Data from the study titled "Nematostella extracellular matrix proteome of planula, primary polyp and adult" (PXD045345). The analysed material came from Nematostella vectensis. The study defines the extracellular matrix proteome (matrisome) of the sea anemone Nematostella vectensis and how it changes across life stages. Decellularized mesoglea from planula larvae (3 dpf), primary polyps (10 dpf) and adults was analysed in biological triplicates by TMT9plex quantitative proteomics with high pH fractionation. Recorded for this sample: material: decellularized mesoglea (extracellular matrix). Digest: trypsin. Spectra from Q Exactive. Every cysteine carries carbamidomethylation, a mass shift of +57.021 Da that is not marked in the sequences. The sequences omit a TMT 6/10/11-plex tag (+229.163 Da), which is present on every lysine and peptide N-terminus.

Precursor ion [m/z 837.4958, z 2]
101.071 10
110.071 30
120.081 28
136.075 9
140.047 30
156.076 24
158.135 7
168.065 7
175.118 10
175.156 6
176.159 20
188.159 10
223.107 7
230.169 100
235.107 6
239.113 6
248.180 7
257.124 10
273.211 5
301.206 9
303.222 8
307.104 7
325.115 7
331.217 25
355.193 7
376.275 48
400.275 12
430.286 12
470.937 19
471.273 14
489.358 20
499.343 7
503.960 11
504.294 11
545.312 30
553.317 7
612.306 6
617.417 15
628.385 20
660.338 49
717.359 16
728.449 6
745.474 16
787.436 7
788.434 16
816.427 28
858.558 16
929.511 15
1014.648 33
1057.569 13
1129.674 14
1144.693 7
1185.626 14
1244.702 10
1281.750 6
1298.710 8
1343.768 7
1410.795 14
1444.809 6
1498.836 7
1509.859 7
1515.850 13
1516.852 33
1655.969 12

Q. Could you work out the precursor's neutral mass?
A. That works out to 1672.977 Da: (m/z − 1.00728) × 2.

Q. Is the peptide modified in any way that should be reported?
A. Negative.

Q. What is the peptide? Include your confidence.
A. TVDDGVLQQLK
Estimated confidence: 0.99
Other possibilities: nothing close

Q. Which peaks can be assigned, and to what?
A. 230.169 cleaved tag | 660.338 b4 | 376.275 y1 | 1014.648 y7 | 545.312 b3 | 816.427 b6 | 331.217 b1 | 489.358 y2 | 858.558 y5 | 717.359 b5 | 745.474 y4 | 788.434 a6 | 617.417 y3 | 929.511 b7 | 1185.626 b9 | 1129.674 y8 | 1057.569 b8 | 430.286 b2 | 257.124 int QQ | 1244.702 y9 | 101.071 imm(Q) | 1298.710 b10 | 303.222 a1 | 1343.768 y10 | 728.449 y4-NH3